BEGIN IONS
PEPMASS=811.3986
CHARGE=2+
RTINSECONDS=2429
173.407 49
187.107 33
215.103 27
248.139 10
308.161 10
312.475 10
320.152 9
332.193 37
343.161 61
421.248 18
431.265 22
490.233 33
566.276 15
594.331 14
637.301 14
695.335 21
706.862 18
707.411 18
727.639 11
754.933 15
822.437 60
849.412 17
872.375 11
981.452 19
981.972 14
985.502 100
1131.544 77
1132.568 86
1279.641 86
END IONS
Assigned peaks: 332.19 -> y3 +ANK; 431.27 -> y4 +V; 594.33 -> y5 +Y; 707.41 -> y6 +L; 822.44 -> y7 +N[Deamidated]; 985.50 -> y8 +Y; 1132.57 -> y9 +F; 1279.64 -> y10 +F; 215.10 -> b2 +DV; 343.16 -> b3 +Q; 490.23 -> b4 +F; 637.30 -> b5 +F; 187.11 -> a2
Proposed sequence: DVQFFYN[Deamidated]LYVANK
Confidence: 99%
Theoretical neutral mass: 1620.7824 Da; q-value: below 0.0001; Taxon: Ferrimicrobium acidiphilum; Residues whose order the peaks leave open: D1-V2, A11-K13

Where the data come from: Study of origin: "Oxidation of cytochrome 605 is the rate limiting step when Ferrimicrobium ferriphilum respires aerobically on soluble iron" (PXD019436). The analysed material came from Ferrimicrobium acidiphilum DSM 19497. Sample details: strain: DSM 19497; material: cells. The sample was digested using trypsin. Peptides were fragmented with HCD and the spectra were recorded on Orbitrap Fusion.